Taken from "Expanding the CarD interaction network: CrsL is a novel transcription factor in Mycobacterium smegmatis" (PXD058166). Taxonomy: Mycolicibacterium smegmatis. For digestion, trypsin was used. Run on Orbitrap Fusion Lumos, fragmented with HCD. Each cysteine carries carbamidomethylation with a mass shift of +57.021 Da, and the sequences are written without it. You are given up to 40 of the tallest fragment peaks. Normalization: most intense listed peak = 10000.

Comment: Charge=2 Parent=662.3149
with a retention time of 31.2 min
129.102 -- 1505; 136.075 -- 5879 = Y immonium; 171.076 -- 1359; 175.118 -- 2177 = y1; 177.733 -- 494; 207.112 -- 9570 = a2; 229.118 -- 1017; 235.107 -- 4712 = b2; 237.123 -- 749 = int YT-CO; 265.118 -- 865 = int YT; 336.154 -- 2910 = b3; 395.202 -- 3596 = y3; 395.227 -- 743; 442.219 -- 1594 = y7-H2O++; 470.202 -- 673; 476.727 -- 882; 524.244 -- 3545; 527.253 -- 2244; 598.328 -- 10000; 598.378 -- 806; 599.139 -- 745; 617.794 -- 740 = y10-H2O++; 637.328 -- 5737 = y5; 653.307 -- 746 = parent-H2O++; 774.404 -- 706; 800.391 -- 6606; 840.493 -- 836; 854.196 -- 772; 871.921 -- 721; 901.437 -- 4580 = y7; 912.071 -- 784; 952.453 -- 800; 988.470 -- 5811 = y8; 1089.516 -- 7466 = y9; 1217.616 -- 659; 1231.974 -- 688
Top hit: AYTSTYIEGYR
Match probability: 99%
Precursor mass error: +0.7 ppm | Share of listed intensity explained: 61% | Cleavages seen: 6 of 10 | Measured neutral mass: 1322.615 Da